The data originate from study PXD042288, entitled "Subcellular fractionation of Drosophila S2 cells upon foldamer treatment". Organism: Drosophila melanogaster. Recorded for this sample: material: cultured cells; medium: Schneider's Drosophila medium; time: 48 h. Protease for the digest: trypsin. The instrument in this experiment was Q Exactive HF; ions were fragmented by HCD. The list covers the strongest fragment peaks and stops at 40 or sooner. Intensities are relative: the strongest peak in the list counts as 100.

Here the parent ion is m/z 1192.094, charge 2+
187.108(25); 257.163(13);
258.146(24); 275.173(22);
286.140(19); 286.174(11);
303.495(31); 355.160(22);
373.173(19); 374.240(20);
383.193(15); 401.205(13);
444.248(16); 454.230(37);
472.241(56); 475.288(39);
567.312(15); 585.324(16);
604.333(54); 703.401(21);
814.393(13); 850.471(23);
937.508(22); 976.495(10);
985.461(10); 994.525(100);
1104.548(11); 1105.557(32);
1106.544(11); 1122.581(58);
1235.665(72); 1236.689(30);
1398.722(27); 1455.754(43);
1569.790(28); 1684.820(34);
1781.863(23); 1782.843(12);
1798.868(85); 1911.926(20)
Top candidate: SVVDAINDNGYLQGSFVETVQK - secure, 99%
PTMs: none
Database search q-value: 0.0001
Protein match: Malate dehydrogenase (Mdh1, Q8MQS7)
Residues: 208-229
Organism: Drosophila melanogaster
Neutral mass: 2382.173 Da
Fragment annotation:
- b2, 187.108
- y2-18, 257.163
- y2-17, 258.146
- y2, 275.173
- int(VDA), 286.140
- b3, 286.174
- y3, 374.240
- b4-18, 383.193
- b4, 401.205
- a5, 444.248
- b5-18, 454.230
- b5, 472.241
- y4, 475.288
- b6-18, 567.312
- b6, 585.324
- y5, 604.333
- y6, 703.401
- b8, 814.393
- y7, 850.471
- y8, 937.508
- b10, 985.461
- y9, 994.525
- y10-17, 1105.557
- y10, 1122.581
- y11, 1235.665
- y12, 1398.722
- y13, 1455.754
- y14, 1569.790
- y15, 1684.820
- y16, 1798.868
- y17, 1911.926